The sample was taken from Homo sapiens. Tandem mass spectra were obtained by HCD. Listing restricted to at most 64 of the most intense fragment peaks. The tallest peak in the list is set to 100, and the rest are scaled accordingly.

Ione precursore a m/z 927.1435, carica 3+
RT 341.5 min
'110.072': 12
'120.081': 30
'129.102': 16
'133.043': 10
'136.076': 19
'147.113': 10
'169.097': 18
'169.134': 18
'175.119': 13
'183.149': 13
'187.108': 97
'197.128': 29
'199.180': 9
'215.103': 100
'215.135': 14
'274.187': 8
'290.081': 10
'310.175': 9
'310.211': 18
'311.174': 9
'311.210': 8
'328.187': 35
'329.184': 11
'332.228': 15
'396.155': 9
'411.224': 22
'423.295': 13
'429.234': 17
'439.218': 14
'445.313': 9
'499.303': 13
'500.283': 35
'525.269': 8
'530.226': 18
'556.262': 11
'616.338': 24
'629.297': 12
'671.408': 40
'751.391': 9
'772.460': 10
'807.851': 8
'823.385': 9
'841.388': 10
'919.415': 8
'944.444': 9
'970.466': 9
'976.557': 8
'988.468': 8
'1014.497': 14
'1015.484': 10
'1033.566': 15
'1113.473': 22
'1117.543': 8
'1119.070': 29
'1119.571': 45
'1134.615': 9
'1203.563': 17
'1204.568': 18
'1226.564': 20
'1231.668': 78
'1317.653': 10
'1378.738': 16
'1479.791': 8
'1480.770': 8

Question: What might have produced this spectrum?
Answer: DVLTNPISEETTTFPTGGFTPEIGKK [0.99]

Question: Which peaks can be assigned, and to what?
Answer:
- 147.113: y1
- 332.228: y3
- 445.313: y4
- 671.408: y6
- 772.460: y7
- 1033.566: y10
- 1134.615: y11
- 1231.668: y12
- 616.338: y12++
- 1378.738: y13
- 1479.791: y14
- 1119.070: y21++
- 215.103: b2
- 328.187: b3
- 429.234: b4
- 129.102: y1-H2O
- 310.175: b3-H2O
- 411.224: b4-H2O
- 525.269: b5-H2O
- 187.108: a2
- 311.174: int LTN-H2O
- 329.184: int LTN
- 556.262: int PISEE
- 120.081: immonium F
- 1119.571: y21++ isotope

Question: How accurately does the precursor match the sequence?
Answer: Since the calculated m/z is 927.1394, the error works out to +4.4 ppm.

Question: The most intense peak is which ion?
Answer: Ion b2 is the peak at m/z 215.103: the first 2 residues (DV), charge 1+.

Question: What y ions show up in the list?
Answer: y1, y3, y4, y6, y7, y10, y11, y12, y13, y14 and y21.